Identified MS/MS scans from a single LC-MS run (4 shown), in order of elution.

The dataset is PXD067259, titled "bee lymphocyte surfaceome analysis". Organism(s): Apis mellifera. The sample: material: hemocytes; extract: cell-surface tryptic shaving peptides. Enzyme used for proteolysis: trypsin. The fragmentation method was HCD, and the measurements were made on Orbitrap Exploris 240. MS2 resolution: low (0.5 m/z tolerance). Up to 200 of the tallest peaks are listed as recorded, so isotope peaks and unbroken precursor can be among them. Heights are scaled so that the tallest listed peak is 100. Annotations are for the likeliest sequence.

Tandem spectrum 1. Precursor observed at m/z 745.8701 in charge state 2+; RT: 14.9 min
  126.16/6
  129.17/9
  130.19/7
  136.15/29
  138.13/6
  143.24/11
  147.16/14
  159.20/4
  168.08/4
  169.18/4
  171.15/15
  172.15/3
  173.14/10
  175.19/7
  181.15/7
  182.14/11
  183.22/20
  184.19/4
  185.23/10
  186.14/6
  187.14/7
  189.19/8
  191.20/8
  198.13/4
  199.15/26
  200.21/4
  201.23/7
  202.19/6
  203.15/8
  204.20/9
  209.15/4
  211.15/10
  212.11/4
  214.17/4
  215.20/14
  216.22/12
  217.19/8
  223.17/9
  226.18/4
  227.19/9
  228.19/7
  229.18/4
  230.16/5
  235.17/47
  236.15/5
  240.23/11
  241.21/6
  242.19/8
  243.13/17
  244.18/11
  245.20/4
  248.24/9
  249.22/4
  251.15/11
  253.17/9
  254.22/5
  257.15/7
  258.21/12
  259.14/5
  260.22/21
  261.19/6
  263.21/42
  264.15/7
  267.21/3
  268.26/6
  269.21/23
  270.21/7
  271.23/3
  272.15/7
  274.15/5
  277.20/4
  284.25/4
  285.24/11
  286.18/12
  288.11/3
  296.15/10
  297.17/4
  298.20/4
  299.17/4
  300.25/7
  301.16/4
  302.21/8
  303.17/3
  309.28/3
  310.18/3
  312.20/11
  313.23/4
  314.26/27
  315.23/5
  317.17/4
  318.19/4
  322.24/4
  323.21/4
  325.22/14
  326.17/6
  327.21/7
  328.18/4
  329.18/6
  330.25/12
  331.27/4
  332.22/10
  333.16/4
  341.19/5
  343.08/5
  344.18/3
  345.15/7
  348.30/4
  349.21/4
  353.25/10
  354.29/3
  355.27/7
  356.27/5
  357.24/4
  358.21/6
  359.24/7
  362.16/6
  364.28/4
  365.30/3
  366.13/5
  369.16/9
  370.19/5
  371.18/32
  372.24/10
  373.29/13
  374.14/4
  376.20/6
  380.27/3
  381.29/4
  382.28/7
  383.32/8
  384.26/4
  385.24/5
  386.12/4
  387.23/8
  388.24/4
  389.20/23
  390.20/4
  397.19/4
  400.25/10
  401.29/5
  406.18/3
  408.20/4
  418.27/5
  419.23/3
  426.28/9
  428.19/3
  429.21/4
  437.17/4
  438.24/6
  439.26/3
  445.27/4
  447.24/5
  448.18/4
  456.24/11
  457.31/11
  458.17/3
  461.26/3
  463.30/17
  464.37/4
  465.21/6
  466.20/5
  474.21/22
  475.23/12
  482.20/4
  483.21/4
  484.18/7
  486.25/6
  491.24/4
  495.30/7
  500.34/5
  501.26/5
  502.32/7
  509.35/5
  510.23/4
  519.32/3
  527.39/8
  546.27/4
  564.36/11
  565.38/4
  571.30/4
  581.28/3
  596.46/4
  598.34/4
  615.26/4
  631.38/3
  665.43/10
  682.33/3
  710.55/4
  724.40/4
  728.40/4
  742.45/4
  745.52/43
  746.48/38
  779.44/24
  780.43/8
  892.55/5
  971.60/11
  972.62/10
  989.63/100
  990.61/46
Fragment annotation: 147.16 = y1; 248.24 = y2; 376.20 = y3; 463.30 = y4; 564.36 = y5; 665.43 = y6; 779.44 = y7; 892.55 = y8; 989.63 = y9; 332.22 = b3; 389.20 = b4; 502.32 = b5; 129.17 = y1-H2O; 971.60 = y9-H2O; 199.15 = b2-H2O; 371.18 = b4-H2O; 581.28 = b6-H2O; 189.19 = a2; 474.21 = a5; 372.24 = b4-H2O+i; 464.37 = y4+i; 565.38 = y5+i; 780.43 = y7+i; 990.61 = y9+i
Best match: ESDGIPINTTSQTK
Probability correct: 99%
Modifications: none; Chemical formula: C61H103N17O26; Precursor error: -0.2 ppm; Protein's organism: Apis mellifera

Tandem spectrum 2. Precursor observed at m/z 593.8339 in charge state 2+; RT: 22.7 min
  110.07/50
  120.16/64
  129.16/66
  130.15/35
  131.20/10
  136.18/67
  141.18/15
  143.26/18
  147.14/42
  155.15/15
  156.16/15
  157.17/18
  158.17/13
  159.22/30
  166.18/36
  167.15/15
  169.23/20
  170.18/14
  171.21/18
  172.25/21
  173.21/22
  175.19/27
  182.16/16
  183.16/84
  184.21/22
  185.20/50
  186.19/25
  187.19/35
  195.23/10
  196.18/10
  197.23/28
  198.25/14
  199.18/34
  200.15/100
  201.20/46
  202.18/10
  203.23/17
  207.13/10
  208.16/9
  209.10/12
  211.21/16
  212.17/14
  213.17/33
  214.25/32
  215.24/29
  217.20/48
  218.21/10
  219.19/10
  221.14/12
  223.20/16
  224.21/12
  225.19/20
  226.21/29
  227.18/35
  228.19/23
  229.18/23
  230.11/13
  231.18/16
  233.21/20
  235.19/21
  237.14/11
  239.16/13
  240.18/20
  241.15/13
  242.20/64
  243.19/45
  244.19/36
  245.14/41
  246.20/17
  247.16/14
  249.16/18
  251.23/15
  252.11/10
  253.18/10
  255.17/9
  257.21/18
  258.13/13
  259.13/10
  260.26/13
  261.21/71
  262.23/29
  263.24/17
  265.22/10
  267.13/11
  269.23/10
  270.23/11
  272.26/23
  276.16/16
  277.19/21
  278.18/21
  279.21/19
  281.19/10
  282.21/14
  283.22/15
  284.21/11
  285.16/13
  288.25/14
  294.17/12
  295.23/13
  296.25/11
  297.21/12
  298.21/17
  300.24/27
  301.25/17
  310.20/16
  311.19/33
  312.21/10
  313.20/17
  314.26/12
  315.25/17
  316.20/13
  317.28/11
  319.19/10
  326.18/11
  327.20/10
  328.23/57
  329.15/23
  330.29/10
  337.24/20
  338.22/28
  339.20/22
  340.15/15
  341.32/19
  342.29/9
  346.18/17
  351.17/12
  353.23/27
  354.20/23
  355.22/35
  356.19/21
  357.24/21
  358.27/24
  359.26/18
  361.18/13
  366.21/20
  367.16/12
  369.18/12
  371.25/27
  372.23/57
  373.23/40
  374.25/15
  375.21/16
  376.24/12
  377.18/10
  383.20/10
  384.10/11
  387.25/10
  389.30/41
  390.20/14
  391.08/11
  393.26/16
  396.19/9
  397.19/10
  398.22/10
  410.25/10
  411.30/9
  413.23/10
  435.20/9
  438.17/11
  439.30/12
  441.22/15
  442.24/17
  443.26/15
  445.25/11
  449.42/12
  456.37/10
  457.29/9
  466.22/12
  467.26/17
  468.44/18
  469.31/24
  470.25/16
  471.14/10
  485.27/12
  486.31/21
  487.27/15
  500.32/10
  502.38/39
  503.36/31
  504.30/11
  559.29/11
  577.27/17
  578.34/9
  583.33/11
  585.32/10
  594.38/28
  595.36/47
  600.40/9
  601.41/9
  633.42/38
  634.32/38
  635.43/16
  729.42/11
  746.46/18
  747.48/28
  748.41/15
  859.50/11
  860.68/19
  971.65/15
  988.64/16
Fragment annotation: 147.14 = y1; 261.21 = y2; 389.30 = y3; 502.38 = y4; 633.42 = y5; 746.46 = y6; 859.50 = y7; 200.15 = b2; 328.23 = b3; 441.22 = b4; 129.16 = y1-H2O; 371.25 = y3-H2O; 182.16 = b2-H2O; 183.16 = b2-NH3; 310.20 = b3-H2O; 311.19 = b3-NH3; 300.24 = a3; 390.20 = y3+i
Best match: AQQLIMLQNK
Probability correct: 99%
Modifications: none; Chemical formula: C51H91N15O15S; Precursor error: -0.6 ppm; Protein's organism: Apis mellifera

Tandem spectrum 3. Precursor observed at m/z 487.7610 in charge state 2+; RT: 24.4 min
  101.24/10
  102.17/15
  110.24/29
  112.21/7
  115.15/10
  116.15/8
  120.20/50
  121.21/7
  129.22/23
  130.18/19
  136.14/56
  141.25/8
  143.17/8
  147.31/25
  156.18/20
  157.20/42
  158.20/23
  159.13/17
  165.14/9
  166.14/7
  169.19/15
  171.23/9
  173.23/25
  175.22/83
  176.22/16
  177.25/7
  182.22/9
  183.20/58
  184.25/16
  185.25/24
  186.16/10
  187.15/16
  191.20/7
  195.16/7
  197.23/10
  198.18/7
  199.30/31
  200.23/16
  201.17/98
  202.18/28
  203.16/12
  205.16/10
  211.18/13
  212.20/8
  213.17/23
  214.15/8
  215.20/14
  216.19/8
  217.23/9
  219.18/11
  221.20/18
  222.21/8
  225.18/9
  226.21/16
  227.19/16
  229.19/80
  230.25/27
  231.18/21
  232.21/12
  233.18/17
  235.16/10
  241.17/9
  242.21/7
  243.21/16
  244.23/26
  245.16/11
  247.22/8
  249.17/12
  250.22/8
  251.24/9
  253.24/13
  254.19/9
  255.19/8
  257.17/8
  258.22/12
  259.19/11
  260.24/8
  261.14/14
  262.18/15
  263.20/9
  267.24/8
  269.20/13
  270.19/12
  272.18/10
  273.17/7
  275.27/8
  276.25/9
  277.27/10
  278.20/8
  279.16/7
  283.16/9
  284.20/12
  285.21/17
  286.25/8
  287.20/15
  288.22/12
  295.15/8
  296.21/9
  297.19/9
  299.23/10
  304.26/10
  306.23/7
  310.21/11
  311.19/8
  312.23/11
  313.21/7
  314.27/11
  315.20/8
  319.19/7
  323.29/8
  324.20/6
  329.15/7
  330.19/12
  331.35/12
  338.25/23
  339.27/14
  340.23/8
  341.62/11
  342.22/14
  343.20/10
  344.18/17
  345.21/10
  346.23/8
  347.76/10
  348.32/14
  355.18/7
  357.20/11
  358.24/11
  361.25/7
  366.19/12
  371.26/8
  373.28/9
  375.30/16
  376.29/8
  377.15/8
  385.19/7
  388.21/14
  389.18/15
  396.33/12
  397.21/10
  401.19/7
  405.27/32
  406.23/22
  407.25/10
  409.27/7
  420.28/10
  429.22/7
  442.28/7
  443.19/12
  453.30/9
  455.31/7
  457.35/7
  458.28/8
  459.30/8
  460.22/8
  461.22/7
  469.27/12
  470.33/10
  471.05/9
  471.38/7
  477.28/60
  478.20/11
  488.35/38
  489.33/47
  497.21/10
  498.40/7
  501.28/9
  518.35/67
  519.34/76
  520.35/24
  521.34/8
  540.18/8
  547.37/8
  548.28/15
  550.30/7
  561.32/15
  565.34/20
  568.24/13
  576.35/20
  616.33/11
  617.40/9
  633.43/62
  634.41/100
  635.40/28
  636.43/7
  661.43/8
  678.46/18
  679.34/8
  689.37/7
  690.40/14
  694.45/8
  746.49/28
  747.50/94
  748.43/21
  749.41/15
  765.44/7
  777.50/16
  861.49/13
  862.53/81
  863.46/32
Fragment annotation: 175.22 = y1; 304.26 = y2; 405.27 = y3; 518.35 = y4; 633.43 = y5; 746.49 = y6; 861.49 = y7; 229.19 = b2; 342.22 = b3; 457.35 = b4; 157.20 = y1-H2O; 211.18 = b2-H2O; 201.17 = a2; 314.27 = a3
Best match: LDIDLTER
Probability correct: 99%
Modifications: none; Chemical formula: C41H71N11O16; Precursor error: -0.6 ppm; Protein's organism: Apis mellifera

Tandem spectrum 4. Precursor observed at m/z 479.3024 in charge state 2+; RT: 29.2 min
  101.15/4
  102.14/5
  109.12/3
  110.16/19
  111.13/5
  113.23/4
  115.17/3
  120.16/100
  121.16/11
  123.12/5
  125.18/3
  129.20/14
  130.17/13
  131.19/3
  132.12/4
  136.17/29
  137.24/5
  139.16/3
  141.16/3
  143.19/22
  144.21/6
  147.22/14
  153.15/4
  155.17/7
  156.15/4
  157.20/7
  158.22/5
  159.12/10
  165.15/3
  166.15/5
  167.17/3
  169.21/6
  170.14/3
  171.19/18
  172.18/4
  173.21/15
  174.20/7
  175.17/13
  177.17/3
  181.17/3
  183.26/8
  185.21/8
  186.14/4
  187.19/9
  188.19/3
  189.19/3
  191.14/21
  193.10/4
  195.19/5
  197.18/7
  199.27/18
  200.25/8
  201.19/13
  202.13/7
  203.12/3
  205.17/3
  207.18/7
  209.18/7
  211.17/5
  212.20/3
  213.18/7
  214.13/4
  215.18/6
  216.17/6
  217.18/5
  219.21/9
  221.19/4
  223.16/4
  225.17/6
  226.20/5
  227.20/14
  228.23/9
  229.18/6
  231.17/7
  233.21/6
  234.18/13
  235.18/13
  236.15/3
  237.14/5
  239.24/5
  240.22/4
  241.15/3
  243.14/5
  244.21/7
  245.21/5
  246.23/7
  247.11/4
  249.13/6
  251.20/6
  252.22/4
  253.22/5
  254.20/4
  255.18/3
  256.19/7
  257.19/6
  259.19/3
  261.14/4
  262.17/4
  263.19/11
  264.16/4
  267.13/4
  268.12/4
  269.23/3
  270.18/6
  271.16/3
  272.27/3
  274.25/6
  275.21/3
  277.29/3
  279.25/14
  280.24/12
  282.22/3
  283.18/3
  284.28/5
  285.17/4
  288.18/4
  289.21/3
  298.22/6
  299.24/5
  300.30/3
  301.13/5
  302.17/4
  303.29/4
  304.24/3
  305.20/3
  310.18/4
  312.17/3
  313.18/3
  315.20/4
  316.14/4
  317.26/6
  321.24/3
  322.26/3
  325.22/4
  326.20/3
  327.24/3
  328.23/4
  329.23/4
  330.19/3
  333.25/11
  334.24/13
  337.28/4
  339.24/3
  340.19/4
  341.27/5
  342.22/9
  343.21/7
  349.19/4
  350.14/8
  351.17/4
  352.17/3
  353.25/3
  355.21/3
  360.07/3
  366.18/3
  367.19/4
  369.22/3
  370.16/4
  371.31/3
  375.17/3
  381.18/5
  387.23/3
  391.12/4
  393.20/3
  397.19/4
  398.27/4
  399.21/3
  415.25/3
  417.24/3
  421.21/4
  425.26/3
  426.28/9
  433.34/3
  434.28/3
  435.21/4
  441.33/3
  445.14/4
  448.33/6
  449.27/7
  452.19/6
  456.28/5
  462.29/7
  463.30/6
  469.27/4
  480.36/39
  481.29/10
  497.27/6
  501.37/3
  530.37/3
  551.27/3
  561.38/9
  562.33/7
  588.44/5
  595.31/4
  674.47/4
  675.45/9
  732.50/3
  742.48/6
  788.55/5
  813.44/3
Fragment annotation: 147.22 = y1; 234.18 = y2; 333.25 = y3; 561.38 = y5; 171.19 = b2; 284.28 = b3; 129.20 = y1-H2O; 143.19 = a2
Best match: VAIILDVSK
Probability correct: 90%
Modifications: none; Chemical formula: C44H80N10O13; Precursor error: -0.4 ppm; Protein's organism: Apis mellifera